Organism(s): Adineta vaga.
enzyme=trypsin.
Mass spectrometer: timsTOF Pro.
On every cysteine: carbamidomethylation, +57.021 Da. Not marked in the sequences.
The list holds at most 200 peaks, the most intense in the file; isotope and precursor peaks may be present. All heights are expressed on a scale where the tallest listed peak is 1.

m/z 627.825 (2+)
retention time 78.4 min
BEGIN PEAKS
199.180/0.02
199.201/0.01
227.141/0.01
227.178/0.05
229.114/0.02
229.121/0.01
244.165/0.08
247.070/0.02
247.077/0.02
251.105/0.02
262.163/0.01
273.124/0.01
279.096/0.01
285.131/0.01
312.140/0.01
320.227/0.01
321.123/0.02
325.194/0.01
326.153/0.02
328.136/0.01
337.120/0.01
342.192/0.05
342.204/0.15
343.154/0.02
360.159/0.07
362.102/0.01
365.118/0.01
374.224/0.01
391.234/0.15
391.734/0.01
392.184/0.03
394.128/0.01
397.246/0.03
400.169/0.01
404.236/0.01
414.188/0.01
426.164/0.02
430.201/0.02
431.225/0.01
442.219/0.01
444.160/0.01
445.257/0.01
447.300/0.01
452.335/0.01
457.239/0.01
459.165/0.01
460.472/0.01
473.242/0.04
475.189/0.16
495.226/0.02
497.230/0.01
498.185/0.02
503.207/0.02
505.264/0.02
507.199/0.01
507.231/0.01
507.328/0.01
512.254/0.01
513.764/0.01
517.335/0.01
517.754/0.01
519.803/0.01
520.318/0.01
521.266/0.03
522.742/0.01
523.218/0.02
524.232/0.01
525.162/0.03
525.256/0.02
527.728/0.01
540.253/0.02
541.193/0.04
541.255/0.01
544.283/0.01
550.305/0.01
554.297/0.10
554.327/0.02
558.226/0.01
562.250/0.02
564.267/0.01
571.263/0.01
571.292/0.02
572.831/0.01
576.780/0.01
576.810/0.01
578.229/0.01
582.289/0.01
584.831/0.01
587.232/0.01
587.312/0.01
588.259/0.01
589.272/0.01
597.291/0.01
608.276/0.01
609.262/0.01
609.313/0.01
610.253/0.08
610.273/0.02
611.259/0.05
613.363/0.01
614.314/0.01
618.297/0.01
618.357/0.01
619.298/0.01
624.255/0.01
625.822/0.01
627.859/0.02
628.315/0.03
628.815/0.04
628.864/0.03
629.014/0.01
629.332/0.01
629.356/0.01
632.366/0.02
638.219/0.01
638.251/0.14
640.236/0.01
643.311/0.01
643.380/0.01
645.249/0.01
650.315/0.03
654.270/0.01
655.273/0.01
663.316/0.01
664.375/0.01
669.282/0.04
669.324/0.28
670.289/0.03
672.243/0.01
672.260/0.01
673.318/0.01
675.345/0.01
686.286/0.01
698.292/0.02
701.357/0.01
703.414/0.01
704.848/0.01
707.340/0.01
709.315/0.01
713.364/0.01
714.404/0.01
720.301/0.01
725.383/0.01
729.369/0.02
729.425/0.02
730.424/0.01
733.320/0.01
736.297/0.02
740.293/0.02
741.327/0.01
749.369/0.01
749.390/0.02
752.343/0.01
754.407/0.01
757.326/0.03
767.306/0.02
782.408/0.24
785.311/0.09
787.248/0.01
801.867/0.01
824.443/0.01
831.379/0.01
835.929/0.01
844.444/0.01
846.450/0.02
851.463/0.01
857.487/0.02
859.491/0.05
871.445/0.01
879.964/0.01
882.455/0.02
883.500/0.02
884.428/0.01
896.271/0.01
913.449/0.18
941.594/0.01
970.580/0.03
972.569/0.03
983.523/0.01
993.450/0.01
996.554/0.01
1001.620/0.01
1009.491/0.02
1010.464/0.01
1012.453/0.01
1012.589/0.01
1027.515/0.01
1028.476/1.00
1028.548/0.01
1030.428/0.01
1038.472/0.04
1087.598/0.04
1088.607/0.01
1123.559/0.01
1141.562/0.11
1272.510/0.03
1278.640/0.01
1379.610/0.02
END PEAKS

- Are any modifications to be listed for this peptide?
  The answer is no.

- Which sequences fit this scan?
  LIDMIDYFPK
Reliability: 99%

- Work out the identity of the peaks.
  a2: 199.180
y2-17: 227.141
b2: 227.178
y2: 244.165
int DM: 247.077
int DY-28: 251.105
int DY: 279.096
b3: 342.204
int IDM: 360.159
y3: 391.234
int IDY: 392.184
int DYF: 426.164
b4: 473.242
int DMID: 475.189
int DYFP: 523.218
y4: 554.297
y5: 669.324
b6: 701.357
y6: 782.408
y7: 913.449
y8-18: 1010.464
y8: 1028.476
y9-18: 1123.559
y9: 1141.562

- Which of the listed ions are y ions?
  y2, y3, y4, y5, y6, y7, y8 and y9.